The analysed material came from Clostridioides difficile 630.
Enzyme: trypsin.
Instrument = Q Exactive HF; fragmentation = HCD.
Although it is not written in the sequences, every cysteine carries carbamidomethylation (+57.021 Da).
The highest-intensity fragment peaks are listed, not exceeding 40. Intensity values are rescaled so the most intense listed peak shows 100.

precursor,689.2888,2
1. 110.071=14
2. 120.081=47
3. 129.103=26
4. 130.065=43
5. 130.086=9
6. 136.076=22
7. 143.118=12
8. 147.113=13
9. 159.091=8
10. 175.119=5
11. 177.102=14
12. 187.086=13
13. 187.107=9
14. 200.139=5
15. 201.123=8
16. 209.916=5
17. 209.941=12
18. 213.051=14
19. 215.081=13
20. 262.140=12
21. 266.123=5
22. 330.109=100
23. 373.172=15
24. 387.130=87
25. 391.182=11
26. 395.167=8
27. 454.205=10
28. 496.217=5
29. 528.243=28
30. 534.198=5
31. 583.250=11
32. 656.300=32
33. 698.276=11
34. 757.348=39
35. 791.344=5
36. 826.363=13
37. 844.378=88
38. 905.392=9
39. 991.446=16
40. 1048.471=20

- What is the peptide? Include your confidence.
  [Formyl]-WDGFSTGAHEDK
Match confidence: good
Other possibilities: -

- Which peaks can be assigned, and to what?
  147.113 y1 +K, 262.140 y2 +D, 391.182 y3 +E, 528.243 y4 +H, 656.300 y6 +GA, 757.348 y7 +T, 844.378 y8 +S, 991.446 y9 +F, 1048.471 y10 +G, 215.081 b1 +[Formyl]-W, 330.109 b2 +D, 387.130 b3 +G, 534.198 b4 +F, 129.103 y1-H2O, 130.086 y1-NH3, 373.172 y3-H2O, 826.363 y8-H2O, 187.086 a1, 266.123 int(GAH), 395.167 int(GAHE), 110.071 imm(H), 120.081 imm(F), 159.091 imm(W)

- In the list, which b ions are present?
  b1, b2, b3 and b4.

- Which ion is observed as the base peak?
  Assignment for m/z 330.109: b2, i.e. the first 2 residues (WD), charge 1+.